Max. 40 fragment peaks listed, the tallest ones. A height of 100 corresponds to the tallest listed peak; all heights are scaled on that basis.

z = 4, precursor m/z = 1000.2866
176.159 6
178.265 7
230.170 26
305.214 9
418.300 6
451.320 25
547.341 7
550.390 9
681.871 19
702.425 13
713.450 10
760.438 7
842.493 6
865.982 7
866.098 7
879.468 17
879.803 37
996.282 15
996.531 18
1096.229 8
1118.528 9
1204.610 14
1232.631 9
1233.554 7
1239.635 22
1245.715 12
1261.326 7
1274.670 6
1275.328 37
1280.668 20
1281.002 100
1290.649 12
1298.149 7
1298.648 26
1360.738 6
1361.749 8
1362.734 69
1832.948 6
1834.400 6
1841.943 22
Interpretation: [TMTpro]-LEAQTRPFDIRTEC[Carbamidomethyl]FVPDDK[TMTpro]EEYVK[TMTpro] (90%)
Theoretical neutral mass: 3997.1077 Da
Precursor error: +2.4 ppm
Explained intensity: 36%
From protein: Myosin-6 (Myh6, Q02566)
Residues whose order the peaks leave open: A3-D9, I10-V16, P17-D19, K20-E21
Fragment ions:
176.159 6 ?
178.265 7 ?
230.170 26 ?
305.214 9 cleaved tag
418.300 6 b1+
451.320 25 y1+
547.341 7 b2+
550.390 9 y2+
681.871 19 b9++
702.425 13 y6++
713.450 10 y3+
760.438 7 ?
842.493 6 y4+
865.982 7 y9++
866.098 7 ?
879.468 17 y16+++
879.803 37 y16+++ M+1
996.282 15 ?
996.531 18 ?
1096.229 8 ?
1118.528 9 ?
1204.610 14 ?
1232.631 9 ?
1233.554 7 ?
1239.635 22 ?
1245.715 12 ?
1261.326 7 ?
1274.670 6 ?
1275.328 37 ?
1280.668 20 ?
1281.002 100 ?
1290.649 12 ?
1298.149 7 b19++
1298.648 26 ?
1360.738 6 ?
1361.749 8 ?
1362.734 69 b9+
1832.948 6 ?
1834.400 6 ?
1841.943 22 ?

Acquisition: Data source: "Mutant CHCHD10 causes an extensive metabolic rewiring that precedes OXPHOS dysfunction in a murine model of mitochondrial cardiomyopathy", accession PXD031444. Sample from Mus musculus. Experimental condition: material: heart. Protease used: trypsin. MS/MS on Orbitrap Fusion Lumos, fragmentation by HCD.